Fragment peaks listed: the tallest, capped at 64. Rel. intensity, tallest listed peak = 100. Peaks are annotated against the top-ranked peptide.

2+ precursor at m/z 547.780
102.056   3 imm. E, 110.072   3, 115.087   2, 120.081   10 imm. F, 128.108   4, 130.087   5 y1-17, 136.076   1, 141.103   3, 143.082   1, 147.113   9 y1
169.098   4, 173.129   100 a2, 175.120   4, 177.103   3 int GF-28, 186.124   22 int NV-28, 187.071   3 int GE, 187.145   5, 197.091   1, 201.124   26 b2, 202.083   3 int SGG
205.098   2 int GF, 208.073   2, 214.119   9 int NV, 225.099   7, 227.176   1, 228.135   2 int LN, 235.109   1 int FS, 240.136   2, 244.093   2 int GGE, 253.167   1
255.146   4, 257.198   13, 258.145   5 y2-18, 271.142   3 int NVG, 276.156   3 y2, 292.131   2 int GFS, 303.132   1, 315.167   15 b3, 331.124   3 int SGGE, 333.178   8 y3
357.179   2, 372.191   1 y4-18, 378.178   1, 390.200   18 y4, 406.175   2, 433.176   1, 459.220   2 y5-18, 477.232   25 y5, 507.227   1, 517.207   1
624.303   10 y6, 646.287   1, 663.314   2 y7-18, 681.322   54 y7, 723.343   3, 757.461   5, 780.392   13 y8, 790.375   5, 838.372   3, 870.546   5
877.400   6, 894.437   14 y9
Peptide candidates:
- SLNVGFSGGEK (very high, 99%)
Modifications: none; Elemental formula: C47H75N13O17; Calculated monoisotopic mass: 1093.5404 Da; Share of listed intensity explained: 80%; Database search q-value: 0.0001; Precursor neutral mass: 1093.545 Da; Order taken from the database: S1-L2

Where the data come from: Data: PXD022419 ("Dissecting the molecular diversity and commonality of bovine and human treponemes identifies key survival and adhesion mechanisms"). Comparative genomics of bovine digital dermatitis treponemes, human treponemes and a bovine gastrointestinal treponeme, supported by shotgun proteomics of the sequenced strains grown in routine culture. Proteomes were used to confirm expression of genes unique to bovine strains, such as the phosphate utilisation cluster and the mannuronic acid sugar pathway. Sample details: organism: Treponema sp. T19; material: cell pellet. Proteolysis: trypsin. The mass spectrometer used for acquisition was Q Exactive.